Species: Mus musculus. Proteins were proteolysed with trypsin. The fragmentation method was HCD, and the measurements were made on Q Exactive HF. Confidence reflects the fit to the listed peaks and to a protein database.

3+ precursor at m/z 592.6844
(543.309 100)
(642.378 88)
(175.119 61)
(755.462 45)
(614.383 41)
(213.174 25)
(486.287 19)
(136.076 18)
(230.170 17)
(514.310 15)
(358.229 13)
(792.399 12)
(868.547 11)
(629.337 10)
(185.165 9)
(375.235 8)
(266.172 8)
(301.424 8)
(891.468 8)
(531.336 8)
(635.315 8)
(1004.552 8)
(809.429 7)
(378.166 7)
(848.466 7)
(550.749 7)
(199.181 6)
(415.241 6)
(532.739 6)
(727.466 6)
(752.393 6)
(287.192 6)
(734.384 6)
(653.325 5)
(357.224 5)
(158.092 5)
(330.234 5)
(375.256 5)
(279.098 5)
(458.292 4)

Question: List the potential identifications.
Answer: (tmt)-GAQGVILVYDVTRR, very high

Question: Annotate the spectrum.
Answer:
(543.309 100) b4
(642.378 88) b5
(175.119 61) y1
(755.462 45) b6
(614.383 41) a5
(213.174 25) unassigned
(486.287 19) b3
(136.076 18) immonium Y
(230.170 17) intact tag
(514.310 15) y4-17
(358.229 13) b2
(792.399 12) y6-17
(868.547 11) b7
(629.337 10) y5-17
(185.165 9) unassigned
(375.235 8) unassigned
(266.172 8) y4^2
(301.424 8) unassigned
(891.468 8) y7-17
(531.336 8) y4
(635.315 8) unassigned
(1004.552 8) y8-17
(809.429 7) y6
(378.166 7) internal VYD
(848.466 7) unassigned
(550.749 7) unassigned
(199.181 6) unassigned
(415.241 6) y3-17
(532.739 6) unassigned
(727.466 6) a6
(752.393 6) unassigned
(287.192 6) b1
(734.384 6) unassigned
(653.325 5) unassigned
(357.224 5) internal VTR
(158.092 5) y1-17
(330.234 5) a2
(375.256 5) unassigned
(279.098 5) internal YD
(458.292 4) a3

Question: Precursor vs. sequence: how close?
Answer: Compared with the calculated m/z (592.6825), the error amounts to +3.2 ppm.

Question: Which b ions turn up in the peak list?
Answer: b1, b2, b3, b4, b5, b6 and b7.

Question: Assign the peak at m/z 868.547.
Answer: m/z 868.547: b7, the first 7 residues (GAQGVIL), charge 1+.